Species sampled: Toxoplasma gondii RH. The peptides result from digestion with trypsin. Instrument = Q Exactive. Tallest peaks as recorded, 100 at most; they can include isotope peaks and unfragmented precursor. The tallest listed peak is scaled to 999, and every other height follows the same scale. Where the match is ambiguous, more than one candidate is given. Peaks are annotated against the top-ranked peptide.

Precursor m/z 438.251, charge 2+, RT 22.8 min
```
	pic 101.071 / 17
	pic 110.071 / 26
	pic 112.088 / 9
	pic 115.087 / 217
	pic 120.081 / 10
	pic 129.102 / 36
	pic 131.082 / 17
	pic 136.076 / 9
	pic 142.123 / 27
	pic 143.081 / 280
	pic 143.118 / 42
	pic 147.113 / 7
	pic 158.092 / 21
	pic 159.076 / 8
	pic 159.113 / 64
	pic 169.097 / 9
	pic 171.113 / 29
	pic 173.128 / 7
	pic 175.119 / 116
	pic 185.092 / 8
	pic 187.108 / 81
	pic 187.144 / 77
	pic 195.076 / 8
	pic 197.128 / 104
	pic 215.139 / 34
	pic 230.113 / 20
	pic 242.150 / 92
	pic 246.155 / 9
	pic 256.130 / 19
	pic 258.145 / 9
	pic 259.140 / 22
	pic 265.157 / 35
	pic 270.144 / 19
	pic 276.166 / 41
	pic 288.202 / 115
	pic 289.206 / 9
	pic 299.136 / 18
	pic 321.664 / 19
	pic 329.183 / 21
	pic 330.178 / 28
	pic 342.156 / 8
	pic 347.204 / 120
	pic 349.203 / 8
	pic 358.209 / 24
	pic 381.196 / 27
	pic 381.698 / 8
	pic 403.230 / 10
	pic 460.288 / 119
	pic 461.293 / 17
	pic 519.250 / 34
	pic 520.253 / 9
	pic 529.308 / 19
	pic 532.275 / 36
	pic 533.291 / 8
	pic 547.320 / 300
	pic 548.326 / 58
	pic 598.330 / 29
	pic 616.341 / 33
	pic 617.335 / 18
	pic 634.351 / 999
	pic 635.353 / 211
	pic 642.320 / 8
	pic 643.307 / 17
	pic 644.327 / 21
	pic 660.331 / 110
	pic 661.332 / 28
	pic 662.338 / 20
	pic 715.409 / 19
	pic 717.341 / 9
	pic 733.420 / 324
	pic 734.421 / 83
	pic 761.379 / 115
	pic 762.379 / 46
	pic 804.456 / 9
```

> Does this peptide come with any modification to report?
No, there is none to report.

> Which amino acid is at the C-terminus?
Residue: arginine (R).

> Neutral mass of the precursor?
Applying (m/z − 1.00728) × 2 yields 874.487 Da.

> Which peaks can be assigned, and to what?
634.351 is y(6) | 733.420 is y(7) | 547.320 is y(5) | 143.081 is b(2) | 115.087 is a(2) | 635.353 is y(6) M+1 | 347.204 is y(3) | 460.288 is y(4) | 175.119 is y(1) | 242.150 is b(3) | 734.421 is y(7) M+1 | 187.108 is VS internal | 159.113 is VS-CO internal | 548.326 is y(5) M+1 | 143.118 is AV-CO internal | 276.166 is y(2) | 265.157 is y(5)-H2O²⁺ | 616.341 is y(6)-H2O | 171.113 is AV internal | 330.178 is y(3)-NH3 | 358.209 is y(7)-H2O²⁺ | 259.140 is y(2)-NH3 | 329.183 is b(4) | 158.092 is y(1)-NH3 | 715.409 is y(7)-H2O | 461.293 is y(4) M+1 | 112.088 is Imm-R-NH3 | 258.145 is AVS internal | 804.456 is y(8) | 169.097 is VS-H2O internal

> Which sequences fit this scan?
AAVSSLATR
Match probability: 0.99

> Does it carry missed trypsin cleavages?
No site was missed.

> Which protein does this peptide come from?
Glucose-6-phosphate 1-dehydrogenase (TGVEG_278830, B6KRW3), residues 53 to 61 (other genes whose proteins hold it: 1).